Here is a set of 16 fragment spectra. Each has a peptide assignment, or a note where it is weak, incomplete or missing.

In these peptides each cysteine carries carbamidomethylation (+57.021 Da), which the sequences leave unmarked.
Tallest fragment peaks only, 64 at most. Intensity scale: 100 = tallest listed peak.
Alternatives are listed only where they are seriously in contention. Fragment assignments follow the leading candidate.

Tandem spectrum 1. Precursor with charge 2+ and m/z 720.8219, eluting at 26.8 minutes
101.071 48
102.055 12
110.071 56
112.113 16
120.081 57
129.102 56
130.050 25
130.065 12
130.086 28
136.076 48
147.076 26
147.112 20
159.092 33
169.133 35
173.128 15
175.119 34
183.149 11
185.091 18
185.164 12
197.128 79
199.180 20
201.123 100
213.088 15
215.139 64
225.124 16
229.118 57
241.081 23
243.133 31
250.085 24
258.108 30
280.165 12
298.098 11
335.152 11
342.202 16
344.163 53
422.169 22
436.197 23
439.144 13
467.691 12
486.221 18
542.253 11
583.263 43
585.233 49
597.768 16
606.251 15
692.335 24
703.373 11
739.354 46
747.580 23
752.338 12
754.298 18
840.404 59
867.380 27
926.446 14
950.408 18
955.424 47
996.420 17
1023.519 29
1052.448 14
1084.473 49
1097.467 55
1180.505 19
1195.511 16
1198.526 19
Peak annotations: 147.112: y1 +K, 422.169: y3 +CD, 585.233: y4 +Y, 950.408: y7 +DLH, 1097.467: y8 +F, 197.128: b2 +[Delta:H(2)C(2)]-LG, 344.163: b3 +M[Oxidation], 606.251: b5 +FD, 129.102: y1-H2O, 130.086: y1-NH3, 1180.505: y9-CH4SO, 280.165: b3-CH4SO, 112.113: a1, 169.133: a2, 110.071: H immonium, 120.081: F immonium, 136.076: Y immonium
Peptide call: [Delta:H(2)C(2)]-LGM[Oxidation]FDLHYCDK - probable, 90%

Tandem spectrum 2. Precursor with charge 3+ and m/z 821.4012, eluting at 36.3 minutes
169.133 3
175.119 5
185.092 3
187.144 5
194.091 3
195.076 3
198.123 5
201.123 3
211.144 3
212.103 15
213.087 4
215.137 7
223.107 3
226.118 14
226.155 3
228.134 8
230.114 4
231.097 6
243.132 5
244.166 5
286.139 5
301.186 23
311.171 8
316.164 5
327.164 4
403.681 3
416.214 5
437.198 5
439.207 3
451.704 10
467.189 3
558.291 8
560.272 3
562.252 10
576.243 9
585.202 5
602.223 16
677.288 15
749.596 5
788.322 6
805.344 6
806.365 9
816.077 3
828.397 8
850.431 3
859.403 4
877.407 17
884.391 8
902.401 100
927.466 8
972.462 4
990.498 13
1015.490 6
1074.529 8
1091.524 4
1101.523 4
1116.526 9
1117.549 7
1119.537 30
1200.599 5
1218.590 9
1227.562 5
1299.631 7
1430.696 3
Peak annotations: 244.166: y2 +PK, 301.186: y3 +G, 416.214: y4 +D, 576.243: y5 +C, 677.288: y6 +T, 805.344: y7 +Q, 902.401: y8 +P, 451.704: y8^2+, 1015.490: y9 +L, 1116.526: y10 +T, 286.139: b2 +[Acetyl]-KD, 562.252: b4 +EF, 806.365: b6 +PF, 877.407: b7 +A, 439.207: b7^2+, 990.498: b8 +L, 1119.537: b9 +E, 560.272: b9^2+, 1218.590: b10 +V, 226.155: y2-H2O, 788.322: y7-NH3, 884.391: y8-H2O, 1227.562: y11-NH3, 859.403: b7-H2O, 1101.523: b9-H2O, 1200.599: b10-H2O, 1430.696: b12-NH3, 187.144: internal TL-CO, 198.123: internal PQ-CO, 211.144: internal LP, 212.103: internal QT-H2O, 215.137: internal TL, 226.118: internal PQ, 228.134: internal VQ, 230.114: internal QT, 243.132: internal LE, 316.164: internal PFA, 327.164: internal PQT, 558.291: internal PFALE, 602.223: internal PQTCD
Peptide call: [Acetyl]-KDEFPFALEVQTLPQTCDGPK - probable, 85%; alternatively something unlisted - unlikely, 15%
Molecular formula: C110H168N26O36S

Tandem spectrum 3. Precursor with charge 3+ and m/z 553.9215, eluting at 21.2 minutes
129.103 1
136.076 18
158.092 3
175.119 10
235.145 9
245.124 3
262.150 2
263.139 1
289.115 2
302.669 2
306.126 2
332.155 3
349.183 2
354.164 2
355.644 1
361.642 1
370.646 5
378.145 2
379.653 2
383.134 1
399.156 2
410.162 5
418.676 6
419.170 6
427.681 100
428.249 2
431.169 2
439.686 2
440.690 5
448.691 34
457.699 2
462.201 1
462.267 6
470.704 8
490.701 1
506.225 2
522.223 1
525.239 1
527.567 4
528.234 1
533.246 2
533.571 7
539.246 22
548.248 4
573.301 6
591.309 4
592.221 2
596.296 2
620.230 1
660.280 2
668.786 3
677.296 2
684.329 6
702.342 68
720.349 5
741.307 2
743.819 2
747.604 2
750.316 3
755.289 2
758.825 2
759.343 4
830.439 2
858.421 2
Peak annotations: 175.119: y1 +R, 262.150: y2 +S, 349.183: y3 +S, 462.267: y4 +L, 591.309: y5 +E, 379.653: y6^2+ +E[Cation:Ca], 457.699: y7^2+ +R, 506.225: y8^2+ +P, 263.139: b2 +VY, 158.092: y1-NH3, 332.155: y3-NH3, 573.301: y5-H2O, 370.646: y6-H2O^2+, 235.145: a2, 548.248: precursor-NH3^3+, 136.076: Y immonium
Peptide call: VYTMGPPREELSSR + a calcium ion in place of two protons (+37.947 Da) (site open) - likely, 75%; alternatively something unlisted - unlikely, 25%

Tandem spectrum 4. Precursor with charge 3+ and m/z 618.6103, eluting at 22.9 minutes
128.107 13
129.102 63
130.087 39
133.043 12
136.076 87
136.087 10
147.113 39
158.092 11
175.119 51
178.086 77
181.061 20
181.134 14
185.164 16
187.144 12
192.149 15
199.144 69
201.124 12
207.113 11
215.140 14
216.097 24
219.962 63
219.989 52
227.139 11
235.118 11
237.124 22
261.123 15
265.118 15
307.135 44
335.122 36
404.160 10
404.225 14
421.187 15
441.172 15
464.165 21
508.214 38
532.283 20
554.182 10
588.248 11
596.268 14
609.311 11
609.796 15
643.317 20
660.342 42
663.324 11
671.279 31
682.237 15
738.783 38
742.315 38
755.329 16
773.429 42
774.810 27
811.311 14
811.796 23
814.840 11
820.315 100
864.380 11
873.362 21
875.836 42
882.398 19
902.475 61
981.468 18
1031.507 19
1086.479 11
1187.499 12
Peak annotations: 147.113: y1 +K, 421.187: y3 +NC, 508.214: y4 +S, 671.279: y5 +Y, 742.315: y6 +A, 873.362: y7 +M, 1086.479: y9 +NV, 1187.499: y10 +T, 227.139: b2 +[Acetyl]-AL, 882.398: b8, 981.468: b9 +V, 129.102: y1-H2O, 130.087: y1-NH3, 404.160: y3-NH3, 864.380: b8-H2O, 199.144: a2, 441.172: internal DTSH, 133.043: C(cam) immonium, 136.076: Y immonium
Peptide call: [Acetyl]-ALDTSHTNVMAYSNCK - probable, 85%; alternatively something unlisted - unlikely, 15%
Molecular formula: C76H120N22O28S2

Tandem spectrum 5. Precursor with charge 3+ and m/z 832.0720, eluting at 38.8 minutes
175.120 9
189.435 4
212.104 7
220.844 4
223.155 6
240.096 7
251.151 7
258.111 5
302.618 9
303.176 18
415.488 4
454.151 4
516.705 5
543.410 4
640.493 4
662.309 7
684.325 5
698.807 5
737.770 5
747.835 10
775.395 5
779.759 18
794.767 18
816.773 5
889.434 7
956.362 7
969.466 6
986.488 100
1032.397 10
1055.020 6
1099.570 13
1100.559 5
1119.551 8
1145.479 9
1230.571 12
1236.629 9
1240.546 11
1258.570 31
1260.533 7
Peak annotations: 175.120: y1 +R, 303.176: y2 +Q, 662.309: y5 +TEE, 775.395: y6 +L, 889.434: y7 +N, 986.488: y8 +P, 1099.570: y9 +L, 1236.629: y10 +H, 1055.020: y17^2+, 258.111: b2 +EQ, 1032.397: b8, 1145.479: b9 +I, 1258.570: b10 +L, 969.466: y8-NH3, 240.096: b2-H2O, 1230.571: a10, 212.104: internal PN, 223.155: internal LH-CO, 251.151: internal LH
Peptide call: EQQNAFYEILHLPNLTEEQR and a sodium ion in place of a proton (+21.982 Da), position not fixed by the fragments - probable, 90%

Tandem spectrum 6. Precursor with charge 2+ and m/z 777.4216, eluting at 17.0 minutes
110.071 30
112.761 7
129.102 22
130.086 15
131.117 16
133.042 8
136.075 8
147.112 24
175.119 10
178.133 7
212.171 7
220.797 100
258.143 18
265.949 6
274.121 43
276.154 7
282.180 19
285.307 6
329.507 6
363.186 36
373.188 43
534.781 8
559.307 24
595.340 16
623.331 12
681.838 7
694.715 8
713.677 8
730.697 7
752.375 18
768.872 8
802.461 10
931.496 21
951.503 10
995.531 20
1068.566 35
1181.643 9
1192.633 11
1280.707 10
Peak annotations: 147.112: y1 +K, 276.154: y2 +E, 363.186: y3 +S, 559.307: y5 +PV, 802.461: y7 +K[Methyl]T, 931.496: y8 +E, 1068.566: y9 +H, 534.781: y9^2+, 1181.643: y10 +L, 1280.707: y11 +V, 274.121: b2 +LC, 373.188: b3 +V, 623.331: b5 +LH, 752.375: b6 +E, 995.531: b8 +K[Methyl]T, 129.102: y1-H2O, 130.086: y1-NH3, 258.143: y2-H2O, 110.071: H immonium, 133.042: C(cam) immonium
Peptide call: LCVLHEK[Methyl]TPVSEK - probable, 85%; alternatively something unlisted - unlikely, 15%
Molecular formula: C68H116N18O21S

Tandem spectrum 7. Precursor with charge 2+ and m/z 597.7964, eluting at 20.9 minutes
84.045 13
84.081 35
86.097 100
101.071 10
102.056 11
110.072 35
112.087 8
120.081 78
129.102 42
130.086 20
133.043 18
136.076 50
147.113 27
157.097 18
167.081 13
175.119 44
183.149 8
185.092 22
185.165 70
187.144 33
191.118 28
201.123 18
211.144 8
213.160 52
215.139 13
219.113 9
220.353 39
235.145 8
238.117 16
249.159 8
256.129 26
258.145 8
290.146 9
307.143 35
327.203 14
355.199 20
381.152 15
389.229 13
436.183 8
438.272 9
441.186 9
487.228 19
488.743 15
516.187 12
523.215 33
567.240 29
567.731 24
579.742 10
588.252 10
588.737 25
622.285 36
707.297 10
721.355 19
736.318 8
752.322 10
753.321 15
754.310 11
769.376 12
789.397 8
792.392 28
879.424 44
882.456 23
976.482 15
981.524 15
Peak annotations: 147.113: y1 +K, 307.143: y2 +C, 436.183: y3 +E, 523.215: y4 +S, 622.285: y5 +V, 721.355: y6 +V, 792.392: y7 +A, 879.424: y8 +S, 976.482: y9 +P, 488.743: y9^2+, 219.113: b2 +FA, 129.102: y1-H2O, 130.086: y1-NH3, 191.118: a2, 238.117: internal APS-H2O, 256.129: internal APS, 258.145: internal SAV, 355.199: internal PSAV, 84.045: E-H2O immonium, 84.081: K-NH3 immonium, 102.056: E immonium, 120.081: F immonium, 133.043: C(cam) immonium
Peptide call: FAPSAVVSECK - confident, 99%
Molecular formula: C52H83N13O17S

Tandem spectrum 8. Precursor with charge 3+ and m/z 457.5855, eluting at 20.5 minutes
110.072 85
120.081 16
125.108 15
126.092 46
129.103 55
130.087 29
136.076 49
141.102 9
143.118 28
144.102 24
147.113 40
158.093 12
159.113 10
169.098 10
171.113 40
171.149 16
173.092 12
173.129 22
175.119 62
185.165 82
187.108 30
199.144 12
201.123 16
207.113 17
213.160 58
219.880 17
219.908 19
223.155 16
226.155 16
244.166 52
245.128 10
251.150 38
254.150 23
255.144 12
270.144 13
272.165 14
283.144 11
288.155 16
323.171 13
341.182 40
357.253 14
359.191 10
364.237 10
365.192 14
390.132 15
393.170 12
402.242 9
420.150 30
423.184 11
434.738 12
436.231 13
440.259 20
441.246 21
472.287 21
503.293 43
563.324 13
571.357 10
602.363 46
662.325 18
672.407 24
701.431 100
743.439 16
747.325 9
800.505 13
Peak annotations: 147.113: y1 +K, 244.166: y2 +P, 357.253: y3 +L, 440.259: y8^2+, 171.113: b1 +[Acetyl]-K, 129.103: y1-H2O, 130.087: y1-NH3, 226.155: y2-H2O, 747.325: b7-NH3, 143.118: a1, 364.237: internal LHL, 365.192: internal NLH, 436.231: internal ANLH, 110.072: H immonium, 136.076: Y immonium
Peptide call: [Acetyl]-KYASSANLHLPK - unlikely, 35%; alternatively something unlisted - likely, 65%

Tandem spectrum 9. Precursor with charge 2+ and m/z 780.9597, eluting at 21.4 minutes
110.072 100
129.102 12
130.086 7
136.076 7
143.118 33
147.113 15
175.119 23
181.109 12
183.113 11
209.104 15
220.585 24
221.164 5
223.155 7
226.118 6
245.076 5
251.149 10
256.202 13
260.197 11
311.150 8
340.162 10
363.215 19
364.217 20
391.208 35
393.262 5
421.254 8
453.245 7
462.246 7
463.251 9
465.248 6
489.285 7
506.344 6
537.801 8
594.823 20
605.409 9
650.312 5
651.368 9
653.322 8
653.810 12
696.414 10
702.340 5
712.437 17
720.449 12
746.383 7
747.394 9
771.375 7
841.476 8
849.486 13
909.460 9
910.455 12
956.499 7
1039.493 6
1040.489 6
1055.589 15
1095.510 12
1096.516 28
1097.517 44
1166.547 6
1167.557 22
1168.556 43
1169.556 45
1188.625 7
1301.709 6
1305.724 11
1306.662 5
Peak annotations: 147.113: y1 +K, 260.197: y2 +I, 712.437: y6, 841.476: y7 +E, 956.499: y8 +D, 1055.589: y9 +V, 1305.724: y11 +HL, 256.202: b2 +LK[Methyl], 393.262: b3 +H, 506.344: b4 +L, 605.409: b5 +V, 720.449: b6 +D, 849.486: b7 +E, 537.801: b9^2+ +PQ, 1188.625: b10 +N, 594.823: b10^2+, 1301.709: b11 +L, 651.368: b11^2+, 129.102: y1-H2O, 130.086: y1-NH3, 340.162: internal PQN, 453.245: internal PQNL, 465.248: internal HLVD, 110.072: H immonium
Peptide call: LK[Methyl]HLVDEPQNLIK - probable, 90%
Molecular formula: C71H121N19O20

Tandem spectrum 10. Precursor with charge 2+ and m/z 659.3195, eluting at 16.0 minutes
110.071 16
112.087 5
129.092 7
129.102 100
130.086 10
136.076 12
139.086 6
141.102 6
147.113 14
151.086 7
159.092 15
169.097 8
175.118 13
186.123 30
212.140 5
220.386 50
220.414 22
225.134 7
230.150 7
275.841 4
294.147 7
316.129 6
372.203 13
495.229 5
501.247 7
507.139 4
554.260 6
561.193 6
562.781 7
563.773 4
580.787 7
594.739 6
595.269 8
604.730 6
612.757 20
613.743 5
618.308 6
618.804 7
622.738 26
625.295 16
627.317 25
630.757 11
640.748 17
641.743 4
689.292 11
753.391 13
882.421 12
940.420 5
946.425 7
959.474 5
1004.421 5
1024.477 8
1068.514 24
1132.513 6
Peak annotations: 147.113: y1 +K, 294.147: y2 +M[Oxidation], 689.292: y5 +PFE[Cation:Na], 946.425: y7 +EK, 1132.513: y8 +W, 186.123: b2 +GK, 372.203: b3 +W, 501.247: b4 +E, 1024.477: b8, 129.102: y1-H2O, 130.086: y1-NH3, 230.150: y2-CH4SO, 625.295: y5-CH4SO, 753.391: y6-CH4SO, 1068.514: y8-CH4SO, 169.097: b2-NH3, 627.317: precursor-CH4SO^2+, 159.092: W immonium
Peptide call: GKWEKPFEM[Oxidation]K, carrying a sodium ion in place of a proton (+21.982 Da) at an undetermined site - probable, 90%

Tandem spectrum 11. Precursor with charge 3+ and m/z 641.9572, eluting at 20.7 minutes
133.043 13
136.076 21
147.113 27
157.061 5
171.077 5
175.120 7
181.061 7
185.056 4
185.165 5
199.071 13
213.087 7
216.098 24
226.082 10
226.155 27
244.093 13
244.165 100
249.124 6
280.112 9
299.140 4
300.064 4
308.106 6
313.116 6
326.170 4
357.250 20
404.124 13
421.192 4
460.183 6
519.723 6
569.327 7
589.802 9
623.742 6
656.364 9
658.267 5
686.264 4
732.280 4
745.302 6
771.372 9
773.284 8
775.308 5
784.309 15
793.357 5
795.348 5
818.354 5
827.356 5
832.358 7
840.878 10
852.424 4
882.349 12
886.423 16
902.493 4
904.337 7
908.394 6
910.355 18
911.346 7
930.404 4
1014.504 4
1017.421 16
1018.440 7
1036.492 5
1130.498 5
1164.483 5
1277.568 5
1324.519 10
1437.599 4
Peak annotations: no assignments
Peptide call: no confident match

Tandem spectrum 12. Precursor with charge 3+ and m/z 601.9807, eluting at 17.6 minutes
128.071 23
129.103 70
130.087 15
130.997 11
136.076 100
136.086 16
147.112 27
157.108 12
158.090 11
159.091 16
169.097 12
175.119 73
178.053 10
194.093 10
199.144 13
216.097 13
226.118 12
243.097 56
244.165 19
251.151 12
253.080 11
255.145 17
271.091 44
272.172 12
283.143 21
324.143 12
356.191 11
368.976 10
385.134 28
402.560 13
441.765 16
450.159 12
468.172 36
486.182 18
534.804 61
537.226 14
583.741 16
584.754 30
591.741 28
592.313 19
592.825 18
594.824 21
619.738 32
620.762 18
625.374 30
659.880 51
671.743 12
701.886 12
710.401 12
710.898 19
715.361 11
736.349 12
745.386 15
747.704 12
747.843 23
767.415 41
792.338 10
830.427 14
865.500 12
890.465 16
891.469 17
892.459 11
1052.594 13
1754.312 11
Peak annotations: 175.119: y1 +R, 272.172: y2 +P, 625.374: y5 +PQK, 441.765: y7^2+ +TR, 534.804: y8^2+ +W, 659.880: y10^2+ +IH, 710.401: y11^2+ +T, 767.415: y12^2+ +N, 271.091: b2 +[Delta:H(2)C(2)]-ED, 385.134: b3 +N, 486.182: b4 +T, 157.108: y1-H2O, 158.090: y1-NH3, 255.145: y2-NH3, 865.500: y7-NH3, 594.824: y9-NH3^2+, 701.886: y11-NH3^2+, 253.080: b2-H2O, 468.172: b4-H2O, 128.071: a1, 243.097: a2, 216.097: internal NT, 226.118: internal PQ, 251.151: internal IH, 324.143: internal HW, 159.091: W immonium, 710.898: y11^2+ isotope
Peptide call: [Delta:H(2)C(2)]-EDNTIHWTRPQKPR - probable, 90%

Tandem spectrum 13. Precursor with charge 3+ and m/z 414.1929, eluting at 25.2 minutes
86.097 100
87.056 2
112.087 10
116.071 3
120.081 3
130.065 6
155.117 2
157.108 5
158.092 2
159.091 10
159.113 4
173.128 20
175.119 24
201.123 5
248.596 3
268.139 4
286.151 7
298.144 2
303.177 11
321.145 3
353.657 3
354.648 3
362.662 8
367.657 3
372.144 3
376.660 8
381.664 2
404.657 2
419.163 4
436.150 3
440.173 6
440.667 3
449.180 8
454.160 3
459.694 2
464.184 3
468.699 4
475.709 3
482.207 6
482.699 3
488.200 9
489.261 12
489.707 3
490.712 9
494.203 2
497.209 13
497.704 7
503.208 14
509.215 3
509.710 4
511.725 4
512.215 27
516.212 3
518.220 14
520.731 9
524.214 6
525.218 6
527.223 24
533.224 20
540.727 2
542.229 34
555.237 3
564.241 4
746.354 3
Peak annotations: 175.119: y1 +R, 303.177: y2 +Q, 489.261: y3 +W, 372.144: y5^2+ +SE[Cation:Ca], 520.731: y8^2+ +VPT, 564.241: y9^2+ +S, 201.123: b2 +LS, 157.108: y1-H2O, 158.092: y1-NH3, 286.151: y2-NH3, 511.725: y8-H2O^2+, 512.215: y8-NH3^2+, 555.237: y9-H2O^2+, 173.128: a2, 86.097: L/I immonium, 112.087: R-NH3 immonium, 159.091: W immonium
Peptide call: LSVPTSEWQR and a calcium ion in place of two protons (+37.947 Da), position not fixed by the fragments - probable, 90%

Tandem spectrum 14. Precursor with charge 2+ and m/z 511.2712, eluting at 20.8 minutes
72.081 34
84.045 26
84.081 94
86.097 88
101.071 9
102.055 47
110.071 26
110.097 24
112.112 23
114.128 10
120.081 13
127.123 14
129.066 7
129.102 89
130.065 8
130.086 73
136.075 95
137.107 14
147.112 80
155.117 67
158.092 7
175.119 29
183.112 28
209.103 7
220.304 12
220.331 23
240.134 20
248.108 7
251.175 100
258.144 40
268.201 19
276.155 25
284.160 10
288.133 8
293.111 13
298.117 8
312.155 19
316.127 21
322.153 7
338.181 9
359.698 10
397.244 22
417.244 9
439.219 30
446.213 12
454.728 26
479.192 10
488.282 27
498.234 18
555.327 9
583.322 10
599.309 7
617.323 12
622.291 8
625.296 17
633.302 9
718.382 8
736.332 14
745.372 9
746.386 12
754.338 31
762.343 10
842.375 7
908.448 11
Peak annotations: no assignments
Peptide call: not identified

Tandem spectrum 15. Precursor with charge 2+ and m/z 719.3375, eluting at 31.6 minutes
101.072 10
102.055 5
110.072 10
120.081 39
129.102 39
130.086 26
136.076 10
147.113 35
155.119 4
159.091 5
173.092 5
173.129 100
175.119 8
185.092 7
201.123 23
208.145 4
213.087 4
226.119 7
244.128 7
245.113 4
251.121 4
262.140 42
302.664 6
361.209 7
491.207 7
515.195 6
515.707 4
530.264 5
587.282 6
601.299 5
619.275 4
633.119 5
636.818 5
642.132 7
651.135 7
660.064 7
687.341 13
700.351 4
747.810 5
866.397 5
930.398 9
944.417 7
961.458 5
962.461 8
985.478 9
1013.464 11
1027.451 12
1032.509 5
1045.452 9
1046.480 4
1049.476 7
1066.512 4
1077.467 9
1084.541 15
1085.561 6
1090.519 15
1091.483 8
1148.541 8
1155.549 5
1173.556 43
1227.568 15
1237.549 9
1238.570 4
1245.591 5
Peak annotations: no assignments
Peptide call: no confident match

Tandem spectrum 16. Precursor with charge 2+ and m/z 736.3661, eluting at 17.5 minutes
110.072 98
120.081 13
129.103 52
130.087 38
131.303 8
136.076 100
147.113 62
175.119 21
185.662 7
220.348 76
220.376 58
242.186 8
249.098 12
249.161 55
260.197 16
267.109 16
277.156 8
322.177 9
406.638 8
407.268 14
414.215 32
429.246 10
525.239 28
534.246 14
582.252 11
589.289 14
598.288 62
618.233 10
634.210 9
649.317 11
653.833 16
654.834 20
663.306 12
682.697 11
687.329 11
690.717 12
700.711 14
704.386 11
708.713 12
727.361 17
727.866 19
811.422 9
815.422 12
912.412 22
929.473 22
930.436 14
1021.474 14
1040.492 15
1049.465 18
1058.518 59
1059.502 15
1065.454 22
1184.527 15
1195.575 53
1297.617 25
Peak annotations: 147.113: y1 +K, 260.197: y2 +L, 407.268: y3 +F, 687.329: y5 +E[Cation:Na]E, 815.422: y6 +K, 929.473: y7 +N, 1058.518: y8 +E, 1195.575: y9 +H, 598.288: y9^2+, 654.834: y10^2+ +L, 277.156: b2 +YL, 414.215: b3 +H, 1065.454: b8, 663.306: b10^2+ +FL, 129.103: y1-H2O, 130.087: y1-NH3, 242.186: y2-H2O, 1040.492: y8-H2O, 589.289: y9-H2O^2+, 525.239: b4-H2O, 249.161: a2, 727.361: precursor-H2O^2+, 249.098: internal HE-H2O, 267.109: internal HE, 110.072: H immonium, 120.081: F immonium, 136.076: Y immonium, 727.866: precursor-H2O^2+ isotope
Peptide call: YLHENKEEFLK, carrying a sodium ion in place of a proton (+21.982 Da) at an undetermined site - probable, 90%

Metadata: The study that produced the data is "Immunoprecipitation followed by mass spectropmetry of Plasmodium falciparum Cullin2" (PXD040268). Taxonomy: Plasmodium falciparum 3D7. Enzyme used for proteolysis: trypsin. The fragmentation method was HCD, and the measurements were made on Q Exactive HF.